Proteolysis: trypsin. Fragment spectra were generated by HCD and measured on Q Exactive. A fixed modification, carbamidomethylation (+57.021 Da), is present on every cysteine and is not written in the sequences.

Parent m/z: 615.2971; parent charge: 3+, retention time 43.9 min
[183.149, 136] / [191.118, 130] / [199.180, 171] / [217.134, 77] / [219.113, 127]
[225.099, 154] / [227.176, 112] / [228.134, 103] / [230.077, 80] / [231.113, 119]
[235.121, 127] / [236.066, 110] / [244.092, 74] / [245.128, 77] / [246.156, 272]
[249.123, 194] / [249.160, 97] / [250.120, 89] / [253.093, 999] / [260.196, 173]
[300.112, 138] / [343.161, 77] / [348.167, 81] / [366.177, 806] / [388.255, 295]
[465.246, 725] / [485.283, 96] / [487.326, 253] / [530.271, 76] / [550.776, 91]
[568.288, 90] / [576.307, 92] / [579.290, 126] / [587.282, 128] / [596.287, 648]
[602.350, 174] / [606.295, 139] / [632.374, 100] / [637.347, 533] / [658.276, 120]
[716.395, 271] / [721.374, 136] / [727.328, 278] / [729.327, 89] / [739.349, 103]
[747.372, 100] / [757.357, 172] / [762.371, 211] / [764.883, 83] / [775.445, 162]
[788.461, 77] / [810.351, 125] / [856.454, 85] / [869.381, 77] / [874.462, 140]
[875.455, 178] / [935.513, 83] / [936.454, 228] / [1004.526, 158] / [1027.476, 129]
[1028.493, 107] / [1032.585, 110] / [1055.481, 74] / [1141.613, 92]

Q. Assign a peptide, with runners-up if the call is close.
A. DHIVMMAGDGTNDVGALK [confident, 99%]

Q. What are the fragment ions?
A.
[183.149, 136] ? / [191.118, 130] ? / [199.180, 171] ? / [217.134, 77] ? / [219.113, 127] ?
[225.099, 154] a2 / [227.176, 112] ? / [228.134, 103] int(VGA) / [230.077, 80] int(ND) / [231.113, 119] ?
[235.121, 127] ? / [236.066, 110] ? / [244.092, 74] int(AGD) / [245.128, 77] ? / [246.156, 272] ?
[249.123, 194] ? / [249.160, 97] ? / [250.120, 89] ? / [253.093, 999] b2 / [260.196, 173] y2
[300.112, 138] ? / [343.161, 77] int(DVGA) / [348.167, 81] b3-H2O / [366.177, 806] b3 / [388.255, 295] y4
[465.246, 725] b4 / [485.283, 96] ? / [487.326, 253] y5 / [530.271, 76] ? / [550.776, 91] ?
[568.288, 90] a5 / [576.307, 92] ? / [579.290, 126] ? / [587.282, 128] ? / [596.287, 648] b5
[602.350, 174] y6 / [606.295, 139] ? / [632.374, 100] ? / [637.347, 533] ? / [658.276, 120] ?
[716.395, 271] y7 / [721.374, 136] ? / [727.328, 278] b6 / [729.327, 89] ? / [739.349, 103] ?
[747.372, 100] ? / [757.357, 172] ? / [762.371, 211] ? / [764.883, 83] ? / [775.445, 162] ?
[788.461, 77] ? / [810.351, 125] ? / [856.454, 85] y9-H2O / [869.381, 77] ? / [874.462, 140] y9
[875.455, 178] ? / [935.513, 83] ? / [936.454, 228] ? / [1004.526, 158] ? / [1027.476, 129] ?
[1028.493, 107] y11-H2O / [1032.585, 110] ? / [1055.481, 74] ? / [1141.613, 92] ?

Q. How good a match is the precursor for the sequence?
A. The deviation from the calculated m/z of 615.2941 is +4.9 ppm.

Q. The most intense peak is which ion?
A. m/z 253.093 = b2; the first 2 residues (DH), charge 1+.

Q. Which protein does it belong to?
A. Cation-transporting ATPase (LMXM_07_1050, E9ALC3), residues 842 to 859.

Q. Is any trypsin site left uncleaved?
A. No missed sites.